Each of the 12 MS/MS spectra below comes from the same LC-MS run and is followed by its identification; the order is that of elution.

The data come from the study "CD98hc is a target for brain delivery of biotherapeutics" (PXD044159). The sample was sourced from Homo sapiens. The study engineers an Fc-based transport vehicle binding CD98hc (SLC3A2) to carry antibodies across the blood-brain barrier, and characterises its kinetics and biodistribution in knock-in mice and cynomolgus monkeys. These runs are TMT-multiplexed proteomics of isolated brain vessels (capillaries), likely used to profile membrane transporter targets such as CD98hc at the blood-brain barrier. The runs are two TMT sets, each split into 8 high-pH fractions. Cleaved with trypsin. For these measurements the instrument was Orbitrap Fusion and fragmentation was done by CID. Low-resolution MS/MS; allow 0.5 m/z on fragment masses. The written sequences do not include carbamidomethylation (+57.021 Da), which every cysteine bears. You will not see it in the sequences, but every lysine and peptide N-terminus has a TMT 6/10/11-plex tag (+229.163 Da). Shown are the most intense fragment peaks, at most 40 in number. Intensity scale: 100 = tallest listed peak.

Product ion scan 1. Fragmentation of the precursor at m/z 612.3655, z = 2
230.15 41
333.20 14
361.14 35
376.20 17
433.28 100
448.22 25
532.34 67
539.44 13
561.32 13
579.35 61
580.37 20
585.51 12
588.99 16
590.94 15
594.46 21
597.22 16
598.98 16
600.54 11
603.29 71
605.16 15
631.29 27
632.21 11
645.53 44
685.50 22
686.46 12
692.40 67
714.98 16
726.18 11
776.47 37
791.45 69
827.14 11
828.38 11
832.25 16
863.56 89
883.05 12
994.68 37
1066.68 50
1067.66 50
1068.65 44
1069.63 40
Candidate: MSMLVGK (prob. 99%)
Chemical formula: C48[13C]8H100N10[15N]2O13S2 | Error: -1.5 ppm | Intensity explained: 57% | Bonds covered: 6 of 6 | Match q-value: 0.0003
Interpreted peaks:
433.28  y2
863.56  y6
603.29  precursor-H2O++
791.45  b5
532.34  y3
692.40  b4
579.35  b3
645.53  y4
776.47  y5
361.14  b1
448.22  b2
580.37  b3 13C
376.20  y1
333.20  a1
561.32  b3-H2O

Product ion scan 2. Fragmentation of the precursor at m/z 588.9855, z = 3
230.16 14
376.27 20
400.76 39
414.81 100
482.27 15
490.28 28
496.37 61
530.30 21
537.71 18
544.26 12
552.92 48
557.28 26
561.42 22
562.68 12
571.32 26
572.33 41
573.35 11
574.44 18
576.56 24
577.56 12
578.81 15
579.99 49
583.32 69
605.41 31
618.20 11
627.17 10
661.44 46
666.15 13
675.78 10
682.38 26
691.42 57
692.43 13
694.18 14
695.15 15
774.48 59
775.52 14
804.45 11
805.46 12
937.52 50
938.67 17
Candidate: ISNFHYLMQLNR (prob. 99%)
Chemical formula: C77[13C]4H126N21[15N]O20S | Error: +0.2 ppm | Intensity explained: 55% | Bonds covered: 7 of 11 | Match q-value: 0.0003
Interpreted peaks:
414.81  b5++
583.32  precursor-H2O+++
496.37  b6++
774.48  y6
691.42  b4
937.52  y7
552.92  b7++
661.44  y5
682.38  b9++
530.30  y4
537.71  y8++
938.67  y7 13C
775.52  y6 13C
692.43  b4 13C
544.26  b3

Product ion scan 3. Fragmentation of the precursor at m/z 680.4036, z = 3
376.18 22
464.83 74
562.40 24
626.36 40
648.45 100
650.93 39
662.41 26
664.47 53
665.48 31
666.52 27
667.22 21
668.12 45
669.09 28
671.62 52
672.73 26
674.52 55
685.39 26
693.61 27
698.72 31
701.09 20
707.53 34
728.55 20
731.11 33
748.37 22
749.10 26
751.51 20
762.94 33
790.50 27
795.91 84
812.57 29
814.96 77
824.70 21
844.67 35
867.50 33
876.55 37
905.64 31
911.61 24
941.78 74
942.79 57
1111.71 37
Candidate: SVVGISRPFQIPPGSLR (prob. 99%)
Chemical formula: C90[13C]4H156N25[15N]O24 | Error: -0.0 ppm | Intensity explained: 30% | Bonds covered: 8 of 16 | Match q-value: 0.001
Interpreted peaks:
464.83  b7++
674.52  precursor-H2O+++
626.36  y6
650.93  b10++
1111.71  y10
876.55  b15++
707.53  b11++
762.94  y14++
867.50  y8
812.57  y15++
685.39  b5
911.61  b7-NH3

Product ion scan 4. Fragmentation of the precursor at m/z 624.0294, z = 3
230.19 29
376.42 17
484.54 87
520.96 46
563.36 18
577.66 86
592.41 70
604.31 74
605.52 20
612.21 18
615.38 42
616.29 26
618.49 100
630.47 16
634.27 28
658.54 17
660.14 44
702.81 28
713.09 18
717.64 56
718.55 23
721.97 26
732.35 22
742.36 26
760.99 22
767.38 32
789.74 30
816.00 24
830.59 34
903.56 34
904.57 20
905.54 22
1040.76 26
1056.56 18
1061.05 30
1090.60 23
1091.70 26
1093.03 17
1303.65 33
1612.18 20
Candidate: TGPFVVHWLNNK (prob. 99%)
Chemical formula: C83[13C]8H138N20[15N]2O20 | Error: -0.2 ppm | Intensity explained: 49% | Bonds covered: 6 of 11 | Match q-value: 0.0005
Interpreted peaks:
618.49  precursor-H2O+++
484.54  b7++
577.66  b8++
604.31  y3
717.64  y4
520.96  y6++
903.56  y5
830.59  b6
634.27  b9++
742.36  y10++
1040.76  y6
718.55  y4 13C
904.57  y5 13C
376.42  y1

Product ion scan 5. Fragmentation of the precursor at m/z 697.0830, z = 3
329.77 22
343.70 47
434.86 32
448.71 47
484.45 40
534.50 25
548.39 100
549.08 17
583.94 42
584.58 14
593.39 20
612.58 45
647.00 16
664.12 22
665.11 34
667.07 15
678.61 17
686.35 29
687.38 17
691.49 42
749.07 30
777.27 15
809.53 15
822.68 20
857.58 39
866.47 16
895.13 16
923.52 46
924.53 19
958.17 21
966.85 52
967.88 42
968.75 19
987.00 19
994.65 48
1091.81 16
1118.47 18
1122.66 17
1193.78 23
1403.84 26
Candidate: KVPLAQAGCLFTGIR (prob. 99%)
Chemical formula: C89[13C]8H163N23[15N]2O23S | Error: -0.6 ppm | Intensity explained: 58% | Bonds covered: 9 of 14 | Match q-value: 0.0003
Interpreted peaks:
548.39  b6++
994.65  y9
448.71  b4++
343.70  b2++
923.52  y8
612.58  b8++
691.49  precursor-H2O+++
583.94  b7++
484.45  b5++
749.07  b10++
686.35  b2
1403.84  y13
1193.78  y11
958.17  b14++
822.68  b11++
593.39  y5
924.53  y8 13C
1122.66  y10
866.47  y7

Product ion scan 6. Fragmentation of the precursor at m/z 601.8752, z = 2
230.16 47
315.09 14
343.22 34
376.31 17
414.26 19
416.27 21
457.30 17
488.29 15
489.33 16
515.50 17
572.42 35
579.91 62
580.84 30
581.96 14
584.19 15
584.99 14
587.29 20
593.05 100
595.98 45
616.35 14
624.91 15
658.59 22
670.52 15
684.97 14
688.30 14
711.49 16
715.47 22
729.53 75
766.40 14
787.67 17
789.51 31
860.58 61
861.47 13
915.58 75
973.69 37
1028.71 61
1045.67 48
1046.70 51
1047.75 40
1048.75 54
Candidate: LATTLWLR (prob. 99%)
Chemical formula: C54[13C]4H96N13[15N]O13 | Error: -2.3 ppm | Intensity explained: 45% | Bonds covered: 7 of 7 | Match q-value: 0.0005
Interpreted peaks:
593.05  precursor-H2O++
729.53  b5
915.58  b6
1028.71  b7
860.58  y7
343.22  b1
789.51  y6
587.29  y4
414.26  b2
515.50  b3
457.30  y3-NH3
711.49  b5-H2O
670.52  y5-H2O
616.35  b4
861.47  y7 13C

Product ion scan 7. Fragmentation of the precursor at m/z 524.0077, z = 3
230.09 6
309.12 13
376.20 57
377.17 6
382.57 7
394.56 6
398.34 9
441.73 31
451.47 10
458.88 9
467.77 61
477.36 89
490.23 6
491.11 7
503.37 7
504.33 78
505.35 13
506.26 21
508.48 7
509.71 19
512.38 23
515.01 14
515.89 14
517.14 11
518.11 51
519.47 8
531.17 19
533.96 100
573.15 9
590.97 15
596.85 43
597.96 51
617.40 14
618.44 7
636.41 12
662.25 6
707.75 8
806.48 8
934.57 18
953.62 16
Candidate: HRLGFLLQK (prob. 85%)
Chemical formula: C68[13C]8H126N18[15N]2O15 | Error: +5.9 ppm | Intensity explained: 64% | Bonds covered: 4 of 8 | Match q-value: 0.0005
Interpreted peaks:
533.96  b7++
477.36  b6++
504.33  y2
467.77  y6++
376.20  y1
518.11  precursor-H2O+++
597.96  b8++
506.26  b2-NH3
934.57  y6
953.62  b6
617.40  y3
309.12  y3++
636.41  b3
377.17  y1 13C

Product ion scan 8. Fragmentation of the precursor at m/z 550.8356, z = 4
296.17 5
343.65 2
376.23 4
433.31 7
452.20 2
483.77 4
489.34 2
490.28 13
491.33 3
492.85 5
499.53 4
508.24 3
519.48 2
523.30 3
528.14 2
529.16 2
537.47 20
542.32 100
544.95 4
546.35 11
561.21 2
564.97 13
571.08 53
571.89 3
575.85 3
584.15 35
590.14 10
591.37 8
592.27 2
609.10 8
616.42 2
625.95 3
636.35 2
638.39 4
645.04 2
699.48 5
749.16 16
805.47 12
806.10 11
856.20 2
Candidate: LDQRVPQIAFVITGGK (prob. 99%)
Chemical formula: C95[13C]8H172N24[15N]2O26 | Error: -0.6 ppm | Intensity explained: 22% | Bonds covered: 8 of 15 | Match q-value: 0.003
Interpreted peaks:
749.16  b11++
490.28  y3
805.47  b12++
546.35  precursor-H2O++++
590.14  b8++
433.31  y2
699.48  b10++
376.23  y1
491.33  y3 13C
625.95  b9++
856.20  b13++

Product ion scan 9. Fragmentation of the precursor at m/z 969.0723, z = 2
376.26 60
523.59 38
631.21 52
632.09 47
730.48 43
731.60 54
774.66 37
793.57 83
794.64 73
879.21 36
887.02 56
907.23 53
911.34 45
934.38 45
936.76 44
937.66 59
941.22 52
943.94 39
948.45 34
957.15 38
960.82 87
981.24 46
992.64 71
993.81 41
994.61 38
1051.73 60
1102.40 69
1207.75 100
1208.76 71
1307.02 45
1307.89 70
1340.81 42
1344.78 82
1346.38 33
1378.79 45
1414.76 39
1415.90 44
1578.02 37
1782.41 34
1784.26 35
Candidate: MAQAVTLTVAQAFK (prob. 90%)
Chemical formula: C82[13C]8H151N19[15N]2O23S | Error: +4.1 ppm | Intensity explained: 26% | Bonds covered: 5 of 13 | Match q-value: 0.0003
Interpreted peaks:
1207.75  y9
793.57  y5
1208.76  y9 13C
376.26  y1
631.21  b4
1307.02  y10
730.48  b5
1414.76  b12
523.59  y2

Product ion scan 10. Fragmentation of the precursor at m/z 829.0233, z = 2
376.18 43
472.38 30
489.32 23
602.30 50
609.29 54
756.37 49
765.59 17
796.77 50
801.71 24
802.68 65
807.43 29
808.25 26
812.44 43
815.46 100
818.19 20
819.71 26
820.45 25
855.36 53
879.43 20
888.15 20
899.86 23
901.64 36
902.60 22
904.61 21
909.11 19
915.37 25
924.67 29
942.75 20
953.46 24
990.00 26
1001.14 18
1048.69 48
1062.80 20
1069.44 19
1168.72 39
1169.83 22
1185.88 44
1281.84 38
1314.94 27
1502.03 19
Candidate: LEHFVSILLK (prob. 99%)
Chemical formula: C74[13C]8H135N15[15N]2O18 | Error: -3.6 ppm | Intensity explained: 53% | Bonds covered: 9 of 9 | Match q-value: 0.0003
Interpreted peaks:
802.68  y5
609.29  b3
855.36  b5
602.30  y3
756.37  b4
1048.69  y7
1185.88  y8
376.18  y1
1168.72  b8
1281.84  b9
901.64  y6
472.38  b2
924.67  b6-H2O
1314.94  y9
489.32  y2
902.60  y6 13C
1169.83  b8 13C
942.75  b6

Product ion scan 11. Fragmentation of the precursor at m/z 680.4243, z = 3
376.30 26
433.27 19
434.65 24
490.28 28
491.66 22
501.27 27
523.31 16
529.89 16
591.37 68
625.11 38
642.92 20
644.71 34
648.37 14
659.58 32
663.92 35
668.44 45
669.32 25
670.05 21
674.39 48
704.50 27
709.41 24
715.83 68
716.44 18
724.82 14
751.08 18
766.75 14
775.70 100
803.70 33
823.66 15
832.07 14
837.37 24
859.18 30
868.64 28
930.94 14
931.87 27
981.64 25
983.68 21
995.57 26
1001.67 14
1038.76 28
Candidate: VQVAQILGPLSITNK (prob. 99%)
Chemical formula: C87[13C]8H165N21[15N]2O25 | Error: -2.2 ppm | Intensity explained: 53% | Bonds covered: 9 of 14 | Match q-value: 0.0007
Interpreted peaks:
775.70  b13++
591.37  y3
674.39  precursor-H2O+++
668.44  b11++
625.11  b10++
659.58  b11-H2O++
1038.76  b8
868.64  b6
490.28  y2
704.50  y4
501.27  y7++
376.30  y1
981.64  b7
491.66  b7++
642.92  y10++
529.89  y8++
823.66  b14-H2O++
1001.67  y7

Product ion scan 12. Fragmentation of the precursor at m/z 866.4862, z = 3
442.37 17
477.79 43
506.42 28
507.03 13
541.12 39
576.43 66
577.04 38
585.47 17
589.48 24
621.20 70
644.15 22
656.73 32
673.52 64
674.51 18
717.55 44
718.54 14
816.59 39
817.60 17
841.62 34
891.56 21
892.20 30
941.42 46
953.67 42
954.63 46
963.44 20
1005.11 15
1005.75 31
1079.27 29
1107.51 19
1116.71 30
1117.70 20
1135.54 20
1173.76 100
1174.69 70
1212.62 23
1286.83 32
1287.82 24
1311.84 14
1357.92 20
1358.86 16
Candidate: VSWAPALGSAAALGYHVQFGPLR (prob. 90%)
Chemical formula: C119[13C]4H186N31[15N]O30 | Error: +9.6 ppm | Intensity explained: 78% | Bonds covered: 16 of 22 | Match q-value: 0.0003
Interpreted peaks:
1173.76  y10
621.20  b11++
1174.69  y10 13C
673.52  b4
941.42  b17++
954.63  b7
717.55  y6
953.67  y8
816.59  y7
841.62  b6
1286.83  y11
656.73  b12++
1116.71  y9
506.42  b8++
589.48  y5
1287.82  y11 13C
1212.62  b22++
644.15  y11++
891.56  b16++
963.44  y19++
1117.70  y9 13C
1357.92  y12
1135.54  y22++
1107.51  b20++
674.51  b4 13C
442.37  y4
585.47  b10++ or b3-NH3
817.60  y7 13C
1358.86  y12 13C
1005.11  b18++
718.54  y6 13C
1311.84  b12